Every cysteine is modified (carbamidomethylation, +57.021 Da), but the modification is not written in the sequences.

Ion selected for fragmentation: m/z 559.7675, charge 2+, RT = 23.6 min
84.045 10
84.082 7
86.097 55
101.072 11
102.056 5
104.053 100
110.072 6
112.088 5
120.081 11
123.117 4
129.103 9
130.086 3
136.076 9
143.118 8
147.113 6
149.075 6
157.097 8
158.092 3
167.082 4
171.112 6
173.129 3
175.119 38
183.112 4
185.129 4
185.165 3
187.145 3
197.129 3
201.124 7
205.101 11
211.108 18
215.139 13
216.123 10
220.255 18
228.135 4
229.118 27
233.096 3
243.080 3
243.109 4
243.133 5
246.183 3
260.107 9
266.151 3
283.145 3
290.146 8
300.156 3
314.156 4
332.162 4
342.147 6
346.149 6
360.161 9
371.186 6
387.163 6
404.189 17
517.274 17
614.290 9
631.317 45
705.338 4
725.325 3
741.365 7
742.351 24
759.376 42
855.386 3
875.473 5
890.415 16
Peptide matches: {"[Formyl]-VTMQNLNDR": "leaning, 80%", "VT[Formyl]MQNLNDR": "doubtful, 10%"}
Fragment matches (top candidate): M immonium 104.053; L/I immonium 86.097; y5 631.317; y6 759.376; y1 175.119; b2 229.118; y6-NH3 742.351; b2-H2O 211.108; y4 517.274; y3 404.189; y7 890.415; Q immonium 101.072; int(TM-CO) 205.101; Q-NH3 immonium 84.045; int(MQ) 260.107; y5-NH3 614.290; b3 360.161; y2 290.146; a2 201.124; y6-H2O 741.365; y6-H2O++ 371.186; b3-H2O 342.147; y3-NH3 387.163; R-NH3 immonium 112.088; int(NL) 228.135; int(QN) 243.109; a3 332.162; y1-NH3 158.092; int(TM) 233.096

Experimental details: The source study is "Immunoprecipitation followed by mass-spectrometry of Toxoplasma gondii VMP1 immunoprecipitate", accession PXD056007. Sample source (organism): Toxoplasma gondii RH. Sample details: strain: RH TIR1; material: tachyzoites grown in human foreskin fibroblasts; genotype: VMP1 auxin-inducible degron, HA-tagged; treatment: no auxin (IAA); time: 48 h post-infection; extract: anti-HA immunoprecipitate. The peptides result from digestion with trypsin. Instrument: Q Exactive HF (fragmentation by HCD).